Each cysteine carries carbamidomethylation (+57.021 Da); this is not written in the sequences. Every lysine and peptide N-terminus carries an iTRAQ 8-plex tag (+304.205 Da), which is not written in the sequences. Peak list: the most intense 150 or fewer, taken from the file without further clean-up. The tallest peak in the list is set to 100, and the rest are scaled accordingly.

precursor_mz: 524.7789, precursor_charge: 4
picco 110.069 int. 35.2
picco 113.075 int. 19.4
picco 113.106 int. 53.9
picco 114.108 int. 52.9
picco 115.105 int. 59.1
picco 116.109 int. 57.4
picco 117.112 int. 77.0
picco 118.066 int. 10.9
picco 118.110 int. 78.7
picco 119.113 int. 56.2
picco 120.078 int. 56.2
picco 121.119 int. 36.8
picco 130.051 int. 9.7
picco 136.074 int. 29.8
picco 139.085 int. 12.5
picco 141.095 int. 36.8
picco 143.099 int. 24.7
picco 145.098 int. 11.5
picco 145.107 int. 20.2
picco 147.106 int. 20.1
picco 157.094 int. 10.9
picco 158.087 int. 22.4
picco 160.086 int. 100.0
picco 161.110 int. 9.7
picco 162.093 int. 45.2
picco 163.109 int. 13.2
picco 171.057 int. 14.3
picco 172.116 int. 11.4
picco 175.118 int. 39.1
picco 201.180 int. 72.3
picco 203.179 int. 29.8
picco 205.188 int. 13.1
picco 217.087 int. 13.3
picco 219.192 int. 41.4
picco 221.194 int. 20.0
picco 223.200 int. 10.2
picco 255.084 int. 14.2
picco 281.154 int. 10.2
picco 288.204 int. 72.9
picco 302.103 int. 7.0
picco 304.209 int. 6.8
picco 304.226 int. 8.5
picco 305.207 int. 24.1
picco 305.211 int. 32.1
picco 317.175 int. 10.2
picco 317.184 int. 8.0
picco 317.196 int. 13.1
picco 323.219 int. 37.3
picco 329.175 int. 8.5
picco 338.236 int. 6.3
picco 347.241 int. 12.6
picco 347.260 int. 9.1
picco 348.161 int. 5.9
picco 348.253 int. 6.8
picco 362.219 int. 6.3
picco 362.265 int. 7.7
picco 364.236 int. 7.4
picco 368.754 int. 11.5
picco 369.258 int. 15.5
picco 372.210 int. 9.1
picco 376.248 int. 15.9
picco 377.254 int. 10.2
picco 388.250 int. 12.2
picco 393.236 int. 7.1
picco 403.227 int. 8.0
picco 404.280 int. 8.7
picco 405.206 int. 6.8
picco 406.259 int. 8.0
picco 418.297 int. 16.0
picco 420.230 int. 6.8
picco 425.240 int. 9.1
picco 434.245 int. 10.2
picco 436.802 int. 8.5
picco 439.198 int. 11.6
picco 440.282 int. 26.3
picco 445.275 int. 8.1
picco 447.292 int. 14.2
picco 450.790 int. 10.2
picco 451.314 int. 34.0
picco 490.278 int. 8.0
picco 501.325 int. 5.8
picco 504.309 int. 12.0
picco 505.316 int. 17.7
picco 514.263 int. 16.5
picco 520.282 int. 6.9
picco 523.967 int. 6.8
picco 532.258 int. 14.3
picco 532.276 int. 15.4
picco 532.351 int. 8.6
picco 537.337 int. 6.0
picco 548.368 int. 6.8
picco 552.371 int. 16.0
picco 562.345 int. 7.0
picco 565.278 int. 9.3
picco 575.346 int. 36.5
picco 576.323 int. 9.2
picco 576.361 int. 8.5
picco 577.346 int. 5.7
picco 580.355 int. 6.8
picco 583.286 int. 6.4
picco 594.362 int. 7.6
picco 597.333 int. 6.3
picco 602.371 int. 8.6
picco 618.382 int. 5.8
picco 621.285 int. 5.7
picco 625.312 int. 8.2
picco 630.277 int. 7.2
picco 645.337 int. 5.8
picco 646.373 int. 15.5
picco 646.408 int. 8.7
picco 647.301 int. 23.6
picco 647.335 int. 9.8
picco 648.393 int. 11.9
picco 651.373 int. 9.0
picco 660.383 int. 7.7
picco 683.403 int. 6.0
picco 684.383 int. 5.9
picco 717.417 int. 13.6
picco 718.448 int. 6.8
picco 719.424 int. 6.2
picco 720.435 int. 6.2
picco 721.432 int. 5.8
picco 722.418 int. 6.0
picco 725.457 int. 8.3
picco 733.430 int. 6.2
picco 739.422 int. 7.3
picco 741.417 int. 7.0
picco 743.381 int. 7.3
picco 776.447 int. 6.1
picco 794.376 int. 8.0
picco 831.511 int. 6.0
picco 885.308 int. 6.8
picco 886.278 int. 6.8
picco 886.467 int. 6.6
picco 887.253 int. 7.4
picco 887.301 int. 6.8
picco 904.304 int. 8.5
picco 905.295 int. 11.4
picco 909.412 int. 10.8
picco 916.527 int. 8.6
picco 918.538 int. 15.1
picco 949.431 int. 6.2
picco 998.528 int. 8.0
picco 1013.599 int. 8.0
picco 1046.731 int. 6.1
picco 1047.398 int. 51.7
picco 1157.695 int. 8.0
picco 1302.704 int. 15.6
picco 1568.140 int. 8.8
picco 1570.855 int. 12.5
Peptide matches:
1. KYTGEDFDEDLR - 0.90
Mods: only the fixed ones; Formula: C78[13C]14H142N22[15N]2O31; Monoisotopic mass: 2095.0683 Da; Backbone bonds with an ion: 10 of 11
Annotated peaks:
113.11,reporter
114.11,reporter
115.11,reporter
116.11,reporter
117.11,reporter
118.11,reporter
119.11,reporter
121.12,reporter
136.07,imm(Y)
175.12,y(1)
288.20,y(2)
305.21,cleaved tag
369.26,b(1)^2+
403.23,y(3)
450.79,b(2)^2+
501.33,b(3)^2+
514.26,y(4)-H2O
520.28,precursor-H2O^4+
532.28,y(4)
630.28,y(5)-NH3
647.30,y(5)
794.38,y(6)
909.41,y(7)
1302.70,b(6)

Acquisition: The origin of the sample is Mus musculus. Experimental condition: material: cultured fibroblast cells; time: 24 h treatment; medium: DMEM with 10% fetal bovine serum; mixed in run: normal NIH-3T3 and Ras-transformed NIH-3T3 cells treated with vehicle (DMSO), geldanamycin, PU-H71 or pochoxime A. Digestion was done with trypsin. Measured on TripleTOF 5600.